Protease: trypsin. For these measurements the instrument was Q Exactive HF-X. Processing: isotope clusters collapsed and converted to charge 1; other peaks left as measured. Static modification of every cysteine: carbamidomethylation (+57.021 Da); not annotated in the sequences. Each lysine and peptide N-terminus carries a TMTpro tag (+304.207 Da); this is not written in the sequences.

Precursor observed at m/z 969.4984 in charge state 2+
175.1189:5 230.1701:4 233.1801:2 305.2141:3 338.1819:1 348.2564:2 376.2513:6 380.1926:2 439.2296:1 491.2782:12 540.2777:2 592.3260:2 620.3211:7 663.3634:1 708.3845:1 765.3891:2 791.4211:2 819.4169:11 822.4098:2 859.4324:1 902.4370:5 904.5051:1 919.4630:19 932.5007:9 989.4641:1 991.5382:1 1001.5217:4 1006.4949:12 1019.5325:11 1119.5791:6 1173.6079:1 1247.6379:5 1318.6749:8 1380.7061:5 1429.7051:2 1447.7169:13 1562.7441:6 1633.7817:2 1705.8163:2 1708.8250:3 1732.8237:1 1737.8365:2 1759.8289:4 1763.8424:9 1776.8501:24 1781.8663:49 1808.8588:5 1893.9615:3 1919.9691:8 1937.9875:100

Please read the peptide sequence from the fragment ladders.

In neutral form, the 2+ precursor at m/z 969.4984 has a mass of 1936.982 Da.

Take water plus a proton (19.018) as the start and read the y series from the C-terminus:
y1 175.1189: +156.1011 = R
y2 338.1819: +163.0630 = Y
y3 439.2296: +101.0477 = T
y4 540.2777: +101.0481 = T
y6 765.3891: +225.1114 = a mass that would fit P + Q
y7 822.4098: +57.0207 = G
y8 919.4630: +97.0532 = P
y9 1006.4949: +87.0319 = S
y10 1119.5791: +113.0842 = L/I
y11 1247.6379: +128.0588 = Q
y12 1318.6749: +71.0370 = A
y13 1447.7169: +129.0420 = E
y14 1562.7441: +115.0272 = D
Last y ion to whole peptide (MH+): 375.25 = A with the terminal +304.21

b ions in order from the N-terminus, measured from a proton (1.007):
b1 376.2513: +375.2440 = A with the terminal +304.21
b2 491.2782: +115.0269 = D
b3 620.3211: +129.0429 = E
b5 819.4169: +199.0958 = a mass that would fit A + Q
b6 932.5007: +113.0838 = L/I
b7 1019.5325: +87.0318 = S
b9 1173.6079: +154.0754 = a mass that would fit G + P

Result: ADEAQLSPG(225.1114 Da)TTYR, incomplete where a mass is shown. L = Leu or Ile.

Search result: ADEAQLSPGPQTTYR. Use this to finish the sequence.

225.1114 Da is PQ, whose residues add up to 225.111.
Calculated mass 1936.982 Da; observed 1936.982 Da.

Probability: 99%
Fragment matches: 175.1189 y1, 305.2141 tag ion, 338.1819 y2, 348.2564 a1, 376.2513 b1, 380.1926 int(PGPQ), 439.2296 y3, 491.2782 b2, 540.2777 y4, 592.3260 a3, 620.3211 b3, 765.3891 y6, 791.4211 a5, 819.4169 b5, 822.4098 y7, 902.4370 y8-17, 904.5051 a6, 919.4630 y8, 932.5007 b6, 989.4641 y9-17, 991.5382 a7, 1001.5217 b7-18, 1006.4949 y9, 1019.5325 b7, 1119.5791 y10, 1173.6079 b9, 1247.6379 y11, 1318.6749 y12, 1380.7061 b11-18, 1429.7051 y13-18, 1447.7169 y13, 1562.7441 y14, 1937.9875 p